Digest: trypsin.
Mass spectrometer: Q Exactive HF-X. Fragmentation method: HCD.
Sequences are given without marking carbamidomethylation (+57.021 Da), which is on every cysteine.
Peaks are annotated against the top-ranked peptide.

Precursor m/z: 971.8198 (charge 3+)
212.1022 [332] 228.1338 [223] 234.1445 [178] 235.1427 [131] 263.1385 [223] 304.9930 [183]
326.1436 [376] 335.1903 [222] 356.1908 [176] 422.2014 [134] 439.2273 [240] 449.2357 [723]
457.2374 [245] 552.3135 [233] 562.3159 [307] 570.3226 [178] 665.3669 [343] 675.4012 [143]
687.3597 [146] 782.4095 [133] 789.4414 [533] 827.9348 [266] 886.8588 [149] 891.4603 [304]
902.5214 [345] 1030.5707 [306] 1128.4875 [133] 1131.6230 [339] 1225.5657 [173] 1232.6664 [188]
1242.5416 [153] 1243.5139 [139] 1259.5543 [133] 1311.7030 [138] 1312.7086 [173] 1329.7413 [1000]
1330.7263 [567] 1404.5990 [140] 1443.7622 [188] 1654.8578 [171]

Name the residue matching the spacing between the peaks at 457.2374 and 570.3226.
A residue mass of 113.0841, that of leucine or isoleucine (L/I), matches the observed gap of 113.0852.

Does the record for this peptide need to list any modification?
No, nothing to report.

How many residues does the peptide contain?
Peptide length = 26 residues.

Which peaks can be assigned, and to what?
212.1022 int. NP, 228.1338 b2, 234.1445 y2, 326.1436 int. NNP, 335.1903 y3, 356.1908 b3, 439.2273 b4-H2O, 449.2357 y4, 457.2374 b4, 552.3135 b5-H2O, 562.3159 y5, 570.3226 b5, 665.3669 y12++, 675.4012 y6, 789.4414 y7, 827.9348 y15++, 902.5214 y8, 1030.5707 y9, 1128.4875 b10-NH3, 1131.6230 y10, 1232.6664 y11, 1242.5416 b11-NH3, 1259.5543 b11, 1311.7030 y12-H2O, 1312.7086 y12-NH3, 1329.7413 y12, 1443.7622 y13, 1654.8578 y15

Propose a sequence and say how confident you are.
LNQTIQDSMNNPNNPTTQLNLINTSK
Estimated confidence: high

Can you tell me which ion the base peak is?
m/z 1329.7413 is labelled y12, which refers to the last 12 residues (PTTQLNLINTSK), charge 1+.